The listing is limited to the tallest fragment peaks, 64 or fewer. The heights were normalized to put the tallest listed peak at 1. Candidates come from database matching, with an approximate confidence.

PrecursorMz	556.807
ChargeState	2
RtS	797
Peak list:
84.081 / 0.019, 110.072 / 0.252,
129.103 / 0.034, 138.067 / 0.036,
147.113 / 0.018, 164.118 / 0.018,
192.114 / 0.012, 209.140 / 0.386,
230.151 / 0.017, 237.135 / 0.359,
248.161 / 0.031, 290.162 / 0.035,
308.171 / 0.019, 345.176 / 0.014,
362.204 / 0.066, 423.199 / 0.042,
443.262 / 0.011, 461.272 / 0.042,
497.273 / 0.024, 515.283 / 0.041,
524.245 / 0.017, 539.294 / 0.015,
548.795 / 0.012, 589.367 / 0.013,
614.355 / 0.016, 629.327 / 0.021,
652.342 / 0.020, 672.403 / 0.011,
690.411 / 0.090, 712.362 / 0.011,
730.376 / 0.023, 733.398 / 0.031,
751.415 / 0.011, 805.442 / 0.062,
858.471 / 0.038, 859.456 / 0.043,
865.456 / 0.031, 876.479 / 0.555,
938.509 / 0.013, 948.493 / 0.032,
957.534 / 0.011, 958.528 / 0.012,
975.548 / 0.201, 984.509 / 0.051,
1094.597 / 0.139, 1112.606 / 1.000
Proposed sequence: HVADTKVNTK
Match confidence: 99%
Modified residues: none | Molecular formula: C47H81N15O16 | Matched intensity: 89% | Cleavages seen: 9 of 9 | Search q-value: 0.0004 | Protein's organism: Homo sapiens | Precursor neutral mass: 1111.599 Da | Order taken from the database: none
Annotation:
84.081 → immonium K-NH3
110.072 → immonium H
129.103 → y1-H2O
147.113 → y1
209.140 → a2
230.151 → y2-H2O
237.135 → b2
248.161 → y2
290.162 → b3-H2O
308.171 → b3
345.176 → y3-NH3
362.204 → y3
423.199 → b4
443.262 → y4-H2O
461.272 → y4
524.245 → b5
589.367 → y5
652.342 → b6
672.403 → y6-H2O
690.411 → y6
733.398 → b7-H2O
751.415 → b7
805.442 → y7
858.471 → y8-H2O
859.456 → y8-NH3
865.456 → b8
876.479 → y8
948.493 → b9-H2O
957.534 → y9-H2O
958.528 → y9-NH3
975.548 → y9
1112.606 → p

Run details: Organism of origin: Homo sapiens. Which protease was used? None; the peptides were measured undigested. Which instrument? orbitrap.